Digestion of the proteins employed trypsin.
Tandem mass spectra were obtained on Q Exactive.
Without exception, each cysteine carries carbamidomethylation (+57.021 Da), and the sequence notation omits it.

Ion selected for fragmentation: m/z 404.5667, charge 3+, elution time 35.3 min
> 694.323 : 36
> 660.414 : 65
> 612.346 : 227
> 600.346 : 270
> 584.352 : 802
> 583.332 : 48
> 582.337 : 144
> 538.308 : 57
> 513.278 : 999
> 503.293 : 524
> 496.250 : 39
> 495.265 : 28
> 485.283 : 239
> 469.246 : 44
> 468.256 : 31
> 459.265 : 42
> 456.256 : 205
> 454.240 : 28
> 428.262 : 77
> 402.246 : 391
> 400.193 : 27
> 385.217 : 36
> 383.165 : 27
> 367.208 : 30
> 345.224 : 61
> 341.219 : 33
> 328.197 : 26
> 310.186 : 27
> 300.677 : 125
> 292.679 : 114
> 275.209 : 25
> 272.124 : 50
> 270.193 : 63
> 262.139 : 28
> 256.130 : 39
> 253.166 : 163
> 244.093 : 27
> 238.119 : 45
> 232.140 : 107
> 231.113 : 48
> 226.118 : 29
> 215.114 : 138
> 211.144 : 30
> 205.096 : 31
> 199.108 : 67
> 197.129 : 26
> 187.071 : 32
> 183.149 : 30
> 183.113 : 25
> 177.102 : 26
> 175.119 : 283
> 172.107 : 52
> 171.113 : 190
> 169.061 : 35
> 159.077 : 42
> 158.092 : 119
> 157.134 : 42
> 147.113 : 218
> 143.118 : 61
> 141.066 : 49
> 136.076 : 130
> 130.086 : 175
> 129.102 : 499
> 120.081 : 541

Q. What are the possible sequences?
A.
* IRGEGVPTGIGR [confident, 99%]

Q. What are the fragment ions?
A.
mz,ion
513.278,b5
584.352,a6
503.293,y5
402.246,y4
175.119,y1
600.346,y6
485.283,y5-H2O
612.346,b6
456.256,b4
171.113,internal GI
253.166,b2-NH3
582.337,y6-H2O
215.114,y2-NH3
300.677,y6²⁺
158.092,y1-NH3
232.140,y2
428.262,a4
199.108,internal PT
270.193,b2
345.224,y3
143.118,internal GI-CO
141.066,internal TG-H2O
238.119,internal PTG-H2O
159.077,internal TG
496.250,b5-NH3
256.130,internal PTG
385.217,y4-NH3
169.061,internal GE-H2O
187.071,internal GE
495.265,b5-H2O
310.186,b3-NH3
244.093,internal GEG
400.193,internal RGEG
328.197,y3-NH3
197.129,internal VP

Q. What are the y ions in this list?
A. y1, y2, y3, y4, y5 and y6.

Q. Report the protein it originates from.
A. Chaperone protein DnaJ (dnaJ, Q73Q15), residues 322 to 333.

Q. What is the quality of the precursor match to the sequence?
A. The calculated value is m/z 404.5667, and the resulting error is 0.0 ppm.